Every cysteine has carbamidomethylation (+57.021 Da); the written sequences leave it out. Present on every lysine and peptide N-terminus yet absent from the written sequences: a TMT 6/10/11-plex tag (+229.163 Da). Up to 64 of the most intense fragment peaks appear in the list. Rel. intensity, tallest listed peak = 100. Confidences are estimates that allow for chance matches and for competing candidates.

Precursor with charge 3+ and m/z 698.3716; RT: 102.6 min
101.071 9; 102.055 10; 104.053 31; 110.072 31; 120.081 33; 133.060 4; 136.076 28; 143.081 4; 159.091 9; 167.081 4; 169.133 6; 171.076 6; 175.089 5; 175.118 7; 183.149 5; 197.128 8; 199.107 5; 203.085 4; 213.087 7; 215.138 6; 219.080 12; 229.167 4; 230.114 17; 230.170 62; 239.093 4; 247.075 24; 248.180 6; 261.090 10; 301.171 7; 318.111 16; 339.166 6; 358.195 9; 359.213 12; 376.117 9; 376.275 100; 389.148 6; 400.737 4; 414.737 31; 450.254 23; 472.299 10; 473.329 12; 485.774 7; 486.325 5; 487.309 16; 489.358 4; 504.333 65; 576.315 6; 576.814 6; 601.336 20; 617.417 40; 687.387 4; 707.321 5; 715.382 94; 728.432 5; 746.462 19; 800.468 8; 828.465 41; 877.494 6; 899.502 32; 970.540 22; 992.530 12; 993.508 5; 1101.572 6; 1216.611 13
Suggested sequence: ELENLAAMDMELQK (confidence 0.99)
Mods: only the fixed ones
Calculated monoisotopic mass: 2092.0950 Da
Mass error: -1.0 ppm
Bond coverage: 13 of 13
Precursor neutral mass: 2092.093 Da
Stretches of unproven order: none
Peak assignments: 376.275 y1+, 715.382 b4+, 504.333 y2+, 230.170 intact tag, 828.465 b5+, 617.417 y3+, 899.502 b6+, 104.053 immonium M, 247.075 internal MD, 970.540 b7+, 601.336 b3+, 746.462 y4+, 318.111 internal AMD, 487.309 y2-NH3+, 1216.611 b9+, 219.080 internal MD-CO, 359.213 b1+, 992.530 y6+, 472.299 b2+, 102.055 immonium E, 261.090 internal ME, 101.071 immonium Q, 376.117 internal DME, 800.468 a5+, 877.494 y5+, 389.148 internal AAMD, 1101.572 b8+, 175.089 internal AM-CO, 486.325 y2-H2O+, 143.081 internal AA, 203.085 internal AM, 687.387 a4+

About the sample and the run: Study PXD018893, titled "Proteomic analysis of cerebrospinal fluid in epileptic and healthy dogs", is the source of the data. Source species: Canis lupus familiaris. Protease used: trypsin. Mass spectrometer: Q Exactive Plus.